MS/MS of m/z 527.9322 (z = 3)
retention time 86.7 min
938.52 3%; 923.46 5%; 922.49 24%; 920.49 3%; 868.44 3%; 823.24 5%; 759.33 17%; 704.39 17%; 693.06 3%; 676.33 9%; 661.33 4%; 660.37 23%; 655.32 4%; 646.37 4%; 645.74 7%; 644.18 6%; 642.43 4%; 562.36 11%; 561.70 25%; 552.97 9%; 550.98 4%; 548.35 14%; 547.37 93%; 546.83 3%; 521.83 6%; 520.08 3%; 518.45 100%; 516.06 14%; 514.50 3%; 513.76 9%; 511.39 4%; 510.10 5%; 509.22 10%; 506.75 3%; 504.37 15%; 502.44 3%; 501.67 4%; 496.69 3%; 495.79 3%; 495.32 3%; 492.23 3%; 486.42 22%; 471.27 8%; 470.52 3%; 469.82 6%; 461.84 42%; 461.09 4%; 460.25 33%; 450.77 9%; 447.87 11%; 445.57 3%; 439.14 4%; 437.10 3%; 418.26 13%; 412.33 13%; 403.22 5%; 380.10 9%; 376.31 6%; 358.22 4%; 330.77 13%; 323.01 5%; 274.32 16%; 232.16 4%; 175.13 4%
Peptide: RGGFPEDYLSWVR, probability 99%
Elemental formula: C73H104N20O20 | Share of listed intensity explained: 70% | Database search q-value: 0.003 | Observed mass: 1580.775 Da | Order taken from the database: R1-F4, P5-E6, W11-V12
Interpreted peaks: 175.13 [y1]; 460.25 [y3]; 547.37 [y4]; 660.37 [y5]; 330.77 [y5++]; 412.33 [y6++]; 938.52 [y7]; 469.82 [y7++]; 418.26 [b4]; 759.33 [b7]; 380.10 [b7++]; 922.49 [b8]; 461.84 [b8++]; 518.45 [b9++]; 561.70 [b10++]; 642.43 [y5-H2O]; 920.49 [y7-H2O]; 509.22 [b9-H2O++]; 552.97 [b10-H2O++]; 274.32 [y2 or y4++]; 676.33 [y11-NH3++ or y11-H2O++]; 704.39 [b12++ or y12-H2O++]; 461.09 [y3 13C]; 548.35 [y4 13C]; 661.33 [y5 13C]; 923.46 [b8 13C]

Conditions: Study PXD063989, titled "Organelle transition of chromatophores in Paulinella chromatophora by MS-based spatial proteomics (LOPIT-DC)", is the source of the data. Organism(s): Paulinella chromatophora. Experimental condition: material: cells; channels: 10 differential centrifugation fractions plus whole cell lysate. Digest: trypsin. Acquisition: CID on Orbitrap Fusion Lumos. Fragment masses are of low resolution, good to about 0.5 m/z.